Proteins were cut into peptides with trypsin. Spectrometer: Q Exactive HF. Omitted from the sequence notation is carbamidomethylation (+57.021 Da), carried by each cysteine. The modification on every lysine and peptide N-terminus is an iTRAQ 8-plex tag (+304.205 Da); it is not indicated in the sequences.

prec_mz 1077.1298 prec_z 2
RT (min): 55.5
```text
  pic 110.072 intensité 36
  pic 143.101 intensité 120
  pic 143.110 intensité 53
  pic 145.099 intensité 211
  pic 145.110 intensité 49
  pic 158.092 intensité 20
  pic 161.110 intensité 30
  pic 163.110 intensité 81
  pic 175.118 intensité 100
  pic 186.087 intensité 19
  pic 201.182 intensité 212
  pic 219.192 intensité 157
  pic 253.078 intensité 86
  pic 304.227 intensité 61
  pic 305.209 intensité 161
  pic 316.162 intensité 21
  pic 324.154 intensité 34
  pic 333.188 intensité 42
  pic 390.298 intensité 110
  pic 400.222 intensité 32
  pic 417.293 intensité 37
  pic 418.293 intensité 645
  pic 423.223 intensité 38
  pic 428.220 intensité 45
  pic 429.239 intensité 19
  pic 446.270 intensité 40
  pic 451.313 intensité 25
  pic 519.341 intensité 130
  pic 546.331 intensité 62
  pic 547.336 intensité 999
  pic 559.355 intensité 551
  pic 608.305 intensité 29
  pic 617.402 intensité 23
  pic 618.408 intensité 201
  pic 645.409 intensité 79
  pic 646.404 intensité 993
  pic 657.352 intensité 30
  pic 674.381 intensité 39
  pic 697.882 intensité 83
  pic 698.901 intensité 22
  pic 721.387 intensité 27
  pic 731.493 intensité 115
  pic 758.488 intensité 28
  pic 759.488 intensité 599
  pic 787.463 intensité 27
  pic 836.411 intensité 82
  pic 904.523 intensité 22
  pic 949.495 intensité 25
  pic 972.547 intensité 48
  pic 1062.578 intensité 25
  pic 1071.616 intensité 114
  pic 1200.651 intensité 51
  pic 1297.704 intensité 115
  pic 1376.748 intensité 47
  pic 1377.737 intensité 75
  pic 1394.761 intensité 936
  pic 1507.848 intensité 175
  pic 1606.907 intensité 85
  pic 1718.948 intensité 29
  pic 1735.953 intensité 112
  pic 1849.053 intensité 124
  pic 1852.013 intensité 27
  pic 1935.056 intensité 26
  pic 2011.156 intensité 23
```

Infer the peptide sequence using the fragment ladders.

The precursor at m/z 1077.1298, charge 2+, has a neutral mass of 2152.245 Da.

For the y series, read from the C-terminus and start from water plus a proton (19.018):
y1 175.118: +156.100 = R
y3 333.188: +158.070 = a gap (could be A + S, or G + T, in either order)
y4 446.270: +113.082 = L/I
y5 559.355: +113.085 = L/I
y6 674.381: +115.026 = D
y7 787.463: +113.082 = L/I
y9 972.547: +185.084 = a gap (could be A + N, or G + Q, in either order)
y10 1071.616: +99.069 = V
y11 1200.651: +129.035 = E
y12 1297.704: +97.053 = P
y13 1394.761: +97.057 = P
y14 1507.848: +113.087 = L/I
y15 1606.907: +99.059 = V
y16 1735.953: +129.046 = E
What remains between the final y ion and the whole peptide (MH+)? 417.30 = L/I with the terminal +304.21

The b series goes from the N-terminus, and its starting value is a proton (1.007):
b1 418.293: +417.286 = L/I with the terminal +304.21
b2 547.336: +129.043 = E
b3 646.404: +99.068 = V
b4 759.488: +113.084 = L/I

The steps fix LEVLPPEV<185.084>LDLL<158.070>R, where a mass stands for residues that they leave open. Each L may be isoleucine.

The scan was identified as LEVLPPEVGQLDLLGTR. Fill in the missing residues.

GQ accounts for the 185.084 gap (calc. 185.080).
GT accounts for the 158.070 gap (calc. 158.069).
The peptide's calculated mass is 2152.241 Da.

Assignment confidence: high
Matched peaks:
158.092: y1-NH3
175.118: y1
186.087: int(GQ)
305.209: intact tag
316.162: y3-NH3
324.154: int(PPE)
333.188: y3
390.298: a1
418.293: b1
423.223: int(PPEV)
429.239: y4-NH3
446.270: y4
519.341: a2
547.336: b2
559.355: y5
608.305: int(PPEVGQ)
618.408: a3
646.404: b3
657.352: y6-NH3
674.381: y6
697.882: y13^2
731.493: a4
759.488: b4
787.463: y7
972.547: y9
1071.616: y10
1200.651: y11
1297.704: y12
1376.748: y13-H2O
1377.737: y13-NH3
1394.761: y13
1507.848: y14
1606.907: y15
1735.953: y16